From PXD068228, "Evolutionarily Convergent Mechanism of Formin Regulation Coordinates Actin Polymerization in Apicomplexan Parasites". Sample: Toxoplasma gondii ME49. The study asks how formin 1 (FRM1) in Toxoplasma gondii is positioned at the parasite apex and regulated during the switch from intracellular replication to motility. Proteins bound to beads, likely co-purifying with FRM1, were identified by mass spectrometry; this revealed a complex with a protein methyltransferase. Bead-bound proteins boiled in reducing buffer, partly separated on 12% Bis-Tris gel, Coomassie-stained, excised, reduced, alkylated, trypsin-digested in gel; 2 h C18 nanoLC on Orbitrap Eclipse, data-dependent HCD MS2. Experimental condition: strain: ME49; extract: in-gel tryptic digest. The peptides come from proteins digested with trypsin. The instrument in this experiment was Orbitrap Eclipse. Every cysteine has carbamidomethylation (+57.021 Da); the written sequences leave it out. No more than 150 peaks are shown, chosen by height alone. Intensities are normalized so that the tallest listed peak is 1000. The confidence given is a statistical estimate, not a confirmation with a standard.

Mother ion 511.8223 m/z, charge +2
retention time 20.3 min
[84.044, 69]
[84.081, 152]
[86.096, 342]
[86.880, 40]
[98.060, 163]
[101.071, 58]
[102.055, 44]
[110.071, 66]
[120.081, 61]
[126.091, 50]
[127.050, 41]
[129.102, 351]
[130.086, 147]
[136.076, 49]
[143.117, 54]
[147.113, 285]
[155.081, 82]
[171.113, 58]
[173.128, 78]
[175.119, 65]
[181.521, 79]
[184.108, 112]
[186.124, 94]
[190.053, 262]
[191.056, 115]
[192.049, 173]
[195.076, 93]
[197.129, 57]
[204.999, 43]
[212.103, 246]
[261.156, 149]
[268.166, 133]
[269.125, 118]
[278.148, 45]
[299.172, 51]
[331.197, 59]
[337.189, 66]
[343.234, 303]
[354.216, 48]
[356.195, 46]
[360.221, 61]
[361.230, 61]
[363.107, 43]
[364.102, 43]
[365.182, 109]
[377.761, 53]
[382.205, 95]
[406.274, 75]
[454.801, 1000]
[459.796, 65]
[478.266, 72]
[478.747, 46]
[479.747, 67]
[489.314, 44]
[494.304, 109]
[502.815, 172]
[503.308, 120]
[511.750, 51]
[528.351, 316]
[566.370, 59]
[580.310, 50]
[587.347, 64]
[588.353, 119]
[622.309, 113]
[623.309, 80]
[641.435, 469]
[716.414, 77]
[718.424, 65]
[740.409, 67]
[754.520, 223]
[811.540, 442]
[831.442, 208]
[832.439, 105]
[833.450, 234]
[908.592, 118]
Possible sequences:
1. NPGLLGKPVK: 99%
Mods: none
Formula: C47H83N13O12
Bond coverage: 7 of 9
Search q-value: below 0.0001
Protein: Microneme protein, putative (TGME49_208730, S8GKM2)
Measured neutral mass: 1021.630 Da
Order taken from the database: G6-K7, P8-V9
Labelled peaks: Imm-K-NH3 (84.081); Imm-L/I (86.096); y(1)-H2O (129.102); y(1)-NH3 (130.086); int. GL-CO (143.117); y(1) (147.113); int. PG (155.081); int. GL (171.113); a(2) (184.108); int. GK (186.124); b(2)-NH3 (195.076); int. PV (197.129); b(2) (212.103); int. PGL (268.166); b(3) (269.125); y(3) (343.234); a(4) (354.216); b(4)-NH3 (365.182); y(7)^2 (377.761); b(4) (382.205); y(8)^2 (406.274); y(9)^2 (454.801); b(5)-NH3 (478.266); parent-H2O^2 (502.815); parent-NH3^2 (503.308); y(5) (528.351); int. PGLLGK (566.370); y(6) (641.435); y(7) (754.520); y(8) (811.540); y(9) (908.592)